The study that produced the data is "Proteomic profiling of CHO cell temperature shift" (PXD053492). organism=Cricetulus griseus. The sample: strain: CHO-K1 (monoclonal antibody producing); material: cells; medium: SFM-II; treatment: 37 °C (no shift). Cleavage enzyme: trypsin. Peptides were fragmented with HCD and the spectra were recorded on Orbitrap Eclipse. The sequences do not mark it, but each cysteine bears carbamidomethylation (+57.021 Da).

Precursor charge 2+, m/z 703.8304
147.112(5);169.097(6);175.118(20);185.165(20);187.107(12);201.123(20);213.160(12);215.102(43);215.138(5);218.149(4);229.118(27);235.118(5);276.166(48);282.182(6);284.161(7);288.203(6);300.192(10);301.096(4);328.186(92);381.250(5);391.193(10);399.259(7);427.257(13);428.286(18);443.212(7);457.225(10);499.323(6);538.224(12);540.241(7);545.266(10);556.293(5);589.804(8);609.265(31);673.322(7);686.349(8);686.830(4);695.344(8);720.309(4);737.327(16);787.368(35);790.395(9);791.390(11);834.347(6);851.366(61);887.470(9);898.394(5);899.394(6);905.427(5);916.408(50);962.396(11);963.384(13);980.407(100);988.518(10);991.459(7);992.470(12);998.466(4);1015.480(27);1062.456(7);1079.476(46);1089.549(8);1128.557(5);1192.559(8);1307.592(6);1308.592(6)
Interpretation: VDIVENQAM(ox)DTR 99%
Mods: oxidation on M9
Elemental formula: C56H95N17O23S
Precursor error: -3.2 ppm
Precursor neutral mass: 1405.646 Da
Annotated peaks: 980.407 y8+, 328.186 b3+, 851.366 y7+, 916.408 y8-CH4SO+, 276.166 y2+, 1079.476 y9+, 215.102 b2+, 787.368 y7-CH4SO+, 609.265 y5+, 229.118 DI internal, 1015.480 y9-CH4SO+, 201.123 DI-CO internal, 185.165 IV-CO internal, 175.118 y1+, 737.327 y6+, 963.384 y8-NH3+, 427.257 b4+, 538.224 y4+, 187.107 a2+, 213.160 IV internal, 962.396 y8-H2O+, 545.266 y5-CH4SO+, 391.193 y3+, 457.225 DIVE internal, 300.192 a3+, 1192.559 y10+, 673.322 y6-CH4SO+, 1062.456 y9-NH3+, 399.259 a4+, 540.241 y9++, 1308.592 y11+ isotope, 1307.592 y11+, 1128.557 y10-CH4SO+, 556.293 b5+, 998.466 b9-H2O+